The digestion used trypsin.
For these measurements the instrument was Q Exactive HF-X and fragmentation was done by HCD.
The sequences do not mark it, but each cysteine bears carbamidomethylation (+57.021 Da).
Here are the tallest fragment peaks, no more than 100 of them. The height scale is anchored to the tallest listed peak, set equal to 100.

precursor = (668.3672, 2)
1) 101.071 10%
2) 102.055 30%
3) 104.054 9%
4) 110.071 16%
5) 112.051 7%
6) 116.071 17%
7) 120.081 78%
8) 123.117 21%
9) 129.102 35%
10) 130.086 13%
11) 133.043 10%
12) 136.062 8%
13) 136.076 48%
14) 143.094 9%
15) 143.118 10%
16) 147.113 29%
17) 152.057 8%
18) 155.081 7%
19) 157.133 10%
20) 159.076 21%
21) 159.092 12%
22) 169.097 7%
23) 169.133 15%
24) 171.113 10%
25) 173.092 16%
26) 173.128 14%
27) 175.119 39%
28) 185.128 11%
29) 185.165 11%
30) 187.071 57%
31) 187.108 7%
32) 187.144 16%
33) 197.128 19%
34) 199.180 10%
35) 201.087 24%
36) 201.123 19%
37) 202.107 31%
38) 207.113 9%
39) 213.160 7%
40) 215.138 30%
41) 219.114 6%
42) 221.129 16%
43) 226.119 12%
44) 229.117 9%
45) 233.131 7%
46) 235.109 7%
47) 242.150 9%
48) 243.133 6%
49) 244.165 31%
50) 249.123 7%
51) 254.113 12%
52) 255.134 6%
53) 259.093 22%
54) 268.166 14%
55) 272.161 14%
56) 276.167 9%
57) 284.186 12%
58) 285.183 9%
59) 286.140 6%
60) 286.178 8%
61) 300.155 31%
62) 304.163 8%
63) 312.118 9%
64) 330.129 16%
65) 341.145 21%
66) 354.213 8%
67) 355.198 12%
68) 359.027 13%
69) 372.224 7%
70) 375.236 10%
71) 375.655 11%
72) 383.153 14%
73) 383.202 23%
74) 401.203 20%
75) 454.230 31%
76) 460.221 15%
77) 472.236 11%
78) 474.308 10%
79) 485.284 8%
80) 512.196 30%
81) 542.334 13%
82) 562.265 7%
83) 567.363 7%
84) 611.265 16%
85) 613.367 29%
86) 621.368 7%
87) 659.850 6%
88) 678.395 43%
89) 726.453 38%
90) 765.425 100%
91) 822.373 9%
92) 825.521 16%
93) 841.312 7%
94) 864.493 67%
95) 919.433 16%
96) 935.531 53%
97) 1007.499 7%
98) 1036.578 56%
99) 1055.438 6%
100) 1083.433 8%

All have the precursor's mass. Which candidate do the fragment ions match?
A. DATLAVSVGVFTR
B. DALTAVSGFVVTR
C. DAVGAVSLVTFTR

B
Matched b and y fragment ions: 9 for A, 14 for B and 4 for C.

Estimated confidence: 99%
Ions assigned:
120.08	imm(F)
159.08	a2
175.12	y1
187.07	b2
268.17	int. ALT-H2O
272.16	a3
276.17	y2
286.18	int. ALT
300.16	b3
304.16	int. GFV
375.24	y3
401.20	b4
454.23	b5-H2O
472.24	b5
474.31	y4
621.37	y5
659.85	precursor-NH3 2+
678.40	y6
765.43	y7
864.49	y8
935.53	y9
1036.58	y10